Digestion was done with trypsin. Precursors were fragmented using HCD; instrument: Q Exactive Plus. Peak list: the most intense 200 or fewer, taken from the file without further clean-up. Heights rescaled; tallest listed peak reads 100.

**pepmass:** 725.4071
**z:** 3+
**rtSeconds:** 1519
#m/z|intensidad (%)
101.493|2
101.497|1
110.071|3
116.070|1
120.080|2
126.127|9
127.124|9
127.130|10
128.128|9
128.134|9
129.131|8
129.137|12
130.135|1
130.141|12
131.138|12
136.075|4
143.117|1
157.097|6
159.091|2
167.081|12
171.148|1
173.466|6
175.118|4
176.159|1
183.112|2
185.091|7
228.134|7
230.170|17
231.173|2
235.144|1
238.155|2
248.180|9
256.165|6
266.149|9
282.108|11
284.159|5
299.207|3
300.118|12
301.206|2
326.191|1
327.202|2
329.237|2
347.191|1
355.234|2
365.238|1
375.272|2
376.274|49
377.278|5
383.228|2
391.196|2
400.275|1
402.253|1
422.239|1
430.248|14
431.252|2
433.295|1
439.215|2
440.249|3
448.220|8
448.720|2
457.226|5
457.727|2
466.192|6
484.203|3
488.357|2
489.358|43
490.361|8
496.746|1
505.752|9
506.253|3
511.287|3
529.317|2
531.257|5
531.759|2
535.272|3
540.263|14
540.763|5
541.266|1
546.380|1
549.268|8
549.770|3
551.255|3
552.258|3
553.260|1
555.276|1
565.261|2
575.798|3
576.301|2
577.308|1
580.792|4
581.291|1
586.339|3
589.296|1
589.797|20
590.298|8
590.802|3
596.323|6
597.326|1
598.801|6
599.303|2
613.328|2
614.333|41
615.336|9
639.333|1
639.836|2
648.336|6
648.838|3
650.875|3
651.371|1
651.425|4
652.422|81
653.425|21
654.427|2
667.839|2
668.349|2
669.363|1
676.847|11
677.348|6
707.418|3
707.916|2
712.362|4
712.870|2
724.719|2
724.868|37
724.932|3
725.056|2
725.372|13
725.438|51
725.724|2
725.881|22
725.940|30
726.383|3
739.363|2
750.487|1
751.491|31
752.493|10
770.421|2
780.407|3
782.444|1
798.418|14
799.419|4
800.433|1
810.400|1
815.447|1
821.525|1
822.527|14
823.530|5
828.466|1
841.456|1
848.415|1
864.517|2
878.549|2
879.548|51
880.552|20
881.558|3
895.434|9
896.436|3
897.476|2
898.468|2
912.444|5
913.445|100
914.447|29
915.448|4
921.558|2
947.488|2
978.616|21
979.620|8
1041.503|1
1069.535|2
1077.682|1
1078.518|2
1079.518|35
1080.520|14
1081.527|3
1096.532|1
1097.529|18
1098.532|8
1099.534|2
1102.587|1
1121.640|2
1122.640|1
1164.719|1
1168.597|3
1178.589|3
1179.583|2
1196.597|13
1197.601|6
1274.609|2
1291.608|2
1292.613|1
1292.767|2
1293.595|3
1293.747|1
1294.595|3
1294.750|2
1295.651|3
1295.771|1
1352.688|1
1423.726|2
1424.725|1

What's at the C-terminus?
Residue: lysine (K).

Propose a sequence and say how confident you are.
{"[TMT6plex]-AEPSPSDPSVVGAVYLK[TMT6plex]": "99%"}

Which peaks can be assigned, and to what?
  376.274 y1
  489.358 y2
  652.422 y3
  751.491 y4
  822.527 y5
  879.548 y6
  978.616 y7
  1077.682 y8
  1164.719 y9
  301.206 b1
  430.248 b2
  614.333 b4
  798.418 b6
  913.445 b7
  1097.529 b9
  1196.597 b10
  1352.688 b12
  1423.726 b13
  815.447 y14-H2O(2+)
  596.323 b4-H2O
  780.407 b6-H2O
  895.434 b7-H2O
  1079.518 b9-H2O
  1178.589 b10-H2O
  402.253 a2
  586.339 a4
  770.421 a6
  1069.535 a9
  1168.597 a10
  157.097 int(VG)
  167.081 int(PS-H2O)
  185.091 int(PS)
  228.134 int(VGA)
  256.165 int(VVG)
  266.149 int(PSV-H2O)
  282.108 int(PSD-H2O)
  284.159 int(PSV)
  300.118 int(PSD)
  327.202 int(VVGA)
  383.228 int(PSVV)
  391.196 int(GAVY)
  440.249 int(PSVVG)
  484.203 int(PSPSD)
  511.287 int(PSVVGA)
  136.075 imm Y
  230.170 cleaved tag
  126.127 tag reporter
  127.124 tag reporter
  127.130 tag reporter
  128.128 tag reporter
  128.134 tag reporter
  129.131 tag reporter
  129.137 tag reporter
  130.135 tag reporter
  130.141 tag reporter
  131.138 tag reporter
  231.173 cleaved tag+i
  377.278 y1+i
  431.252 b2+i
  490.361 y2+i
  597.326 b4-H2O+i
  615.336 b4+i
  653.425 y3+i
  654.427 y3+2i
  752.493 y4+i
  799.419 b6+i
  823.530 y5+i
  880.552 y6+i
  881.558 y6+2i
  896.436 b7-H2O+i
  914.447 b7+i
  915.448 b7+2i
  979.620 y7+i
  1080.520 b9-H2O+i
  1081.527 b9-H2O+2i
  1098.532 b9+i
  1099.534 b9+2i
  1179.583 b10-H2O+i
  1197.601 b10+i
  1424.725 b13+i